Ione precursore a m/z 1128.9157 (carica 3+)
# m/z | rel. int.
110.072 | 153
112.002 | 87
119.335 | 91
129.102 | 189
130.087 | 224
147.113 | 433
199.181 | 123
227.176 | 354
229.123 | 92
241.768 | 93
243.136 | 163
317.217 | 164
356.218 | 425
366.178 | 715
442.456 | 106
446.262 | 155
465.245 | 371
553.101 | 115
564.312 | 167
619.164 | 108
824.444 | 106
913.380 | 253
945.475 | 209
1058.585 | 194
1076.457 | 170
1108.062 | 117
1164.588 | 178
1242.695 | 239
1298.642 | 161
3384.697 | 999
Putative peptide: LDHVVQVHEEQTQNDKLEALIIDAAEEAVK
Conf.: fairly confident
Close rivals: none
PTMs: none; Molecular formula: C146H238N40O52; Monoisotopic mass: 3383.7209 Da; Precursor error: +1.3 ppm; Explained intensity: 58%; Backbone bonds with an ion: 10 of 29; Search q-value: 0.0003; Residues whose order the peaks leave open: L1-H3, Q6-E9, E10-E18, A19-L20, I22-E26, A28-V29
What each peak is: immonium H (110.072), y1-H2O (129.102), y1-NH3 (130.087), y1 (147.113), int. LI-CO (199.181), int. LI (227.176), int. LE (243.136), y3 (317.217), b3 (366.178), y4 (446.262), b4 (465.245), b5 (564.312), y9 (945.475), y10 (1058.585), y21++ (1164.588), y12 (1242.695)

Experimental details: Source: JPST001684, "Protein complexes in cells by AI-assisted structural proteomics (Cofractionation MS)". The biological source of the sample is Bacillus subtilis subsp. subtilis str. 168. Experimental condition: strain: 168. Proteolysis was carried out with trypsin. The experiment used Q Exactive as its mass spectrometer.